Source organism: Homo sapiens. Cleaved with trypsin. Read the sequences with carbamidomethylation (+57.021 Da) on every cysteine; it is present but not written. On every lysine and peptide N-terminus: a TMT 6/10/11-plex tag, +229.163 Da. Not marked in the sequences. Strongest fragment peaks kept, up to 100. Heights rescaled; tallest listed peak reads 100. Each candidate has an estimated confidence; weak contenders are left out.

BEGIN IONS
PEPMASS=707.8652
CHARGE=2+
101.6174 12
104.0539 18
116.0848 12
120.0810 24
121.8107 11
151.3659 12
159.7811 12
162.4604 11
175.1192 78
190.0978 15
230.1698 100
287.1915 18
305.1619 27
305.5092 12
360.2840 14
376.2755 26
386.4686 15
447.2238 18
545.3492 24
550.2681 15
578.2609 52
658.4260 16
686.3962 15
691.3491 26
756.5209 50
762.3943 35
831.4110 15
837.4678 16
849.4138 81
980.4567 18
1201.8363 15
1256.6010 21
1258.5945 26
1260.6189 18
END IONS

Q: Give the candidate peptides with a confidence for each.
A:
  GCMLASMIFR: 99%

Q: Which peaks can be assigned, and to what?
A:
| m/z | ion |
|---|---|
| 104.05 | immonium M |
| 120.08 | immonium F |
| 175.12 | y1 |
| 230.17 | cleaved tag |
| 287.19 | b1 |
| 305.16 | y2-17 |
| 447.22 | b2 |
| 550.27 | a3 |
| 578.26 | b3 |
| 691.35 | b4 |
| 762.39 | b5 |
| 831.41 | b6-18 |
| 837.47 | y7 |
| 849.41 | b6 |
| 980.46 | b7 |

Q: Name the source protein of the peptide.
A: Casein kinase II subunit alpha (CSNK2A1, P68400), residues 219 to 228; it is shared, with other genes numbering 2.